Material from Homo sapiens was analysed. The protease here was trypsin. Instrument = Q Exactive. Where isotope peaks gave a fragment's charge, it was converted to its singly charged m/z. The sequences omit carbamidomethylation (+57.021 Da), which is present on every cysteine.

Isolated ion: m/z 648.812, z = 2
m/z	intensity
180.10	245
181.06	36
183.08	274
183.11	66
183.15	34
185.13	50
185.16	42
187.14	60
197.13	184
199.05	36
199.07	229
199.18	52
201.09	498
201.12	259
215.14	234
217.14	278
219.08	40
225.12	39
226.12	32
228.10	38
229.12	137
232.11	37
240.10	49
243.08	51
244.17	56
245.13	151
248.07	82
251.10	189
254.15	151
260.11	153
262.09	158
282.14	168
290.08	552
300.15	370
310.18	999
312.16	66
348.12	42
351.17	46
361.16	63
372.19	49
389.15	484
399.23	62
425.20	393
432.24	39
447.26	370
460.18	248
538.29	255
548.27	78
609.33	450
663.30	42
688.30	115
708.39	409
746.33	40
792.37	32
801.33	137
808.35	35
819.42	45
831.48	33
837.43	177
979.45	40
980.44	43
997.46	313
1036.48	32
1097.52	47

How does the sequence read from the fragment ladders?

A neutral mass of 1295.609 Da follows from the precursor at m/z 648.812 with charge 2+.

We read the y series from the C-terminus, starting from water plus a proton (19.018):
y2 310.18: +291.16 = a gap, perhaps K + Y
y3 425.20: +115.02 = D
y4 538.29: +113.09 = L/I
y5 609.33: +71.04 = A
y6 708.39: +99.06 = V
y7 837.43: +129.04 = E
y8 997.46: +160.03 = C(+57.02)
Going from the last y ion to the whole peptide (MH+): 299.16 = a gap, perhaps L/I + W

From a start of one proton (1.007), the b ions read from the N-terminal end:
b2 201.09: +200.08 = a gap, perhaps A + E
b3 300.15: +99.06 = V
b4 460.18: +160.03 = C(+57.02)
b6 688.30: +228.12 = a gap, perhaps D + L/I, or E + V

The steps fix [200.08]VCEVALD[291.16], where a mass stands for residues that they leave open. I and L are not distinguished.

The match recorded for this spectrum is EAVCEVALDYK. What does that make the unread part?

200.08 Da is EA, whose residues add up to 200.080.
291.16 Da is YK, whose residues add up to 291.158.
The whole peptide comes to 1295.607 Da, against 1295.609 measured.

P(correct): 99%
What each peak is: 310.18 is y2 | 425.20 is y3 | 538.29 is y4 | 609.33 is y5 | 708.39 is y6 | 837.43 is y7 | 997.46 is y8 | 201.09 is b2 | 300.15 is b3 | 460.18 is b4 | 688.30 is b6 | 819.42 is y7-18 | 979.45 is y8-18 | 980.44 is y8-17 | 183.08 is b2-18 | 282.14 is b3-18 | 185.13 is int(AL) | 201.12 is int(EV-28) | 229.12 is int(EV) | 232.11 is int(VC-28) | 260.11 is int(VC) | 262.09 is int(CE-28) | 290.08 is int(CE) | 389.15 is int(VCE) | 399.23 is int(VALD)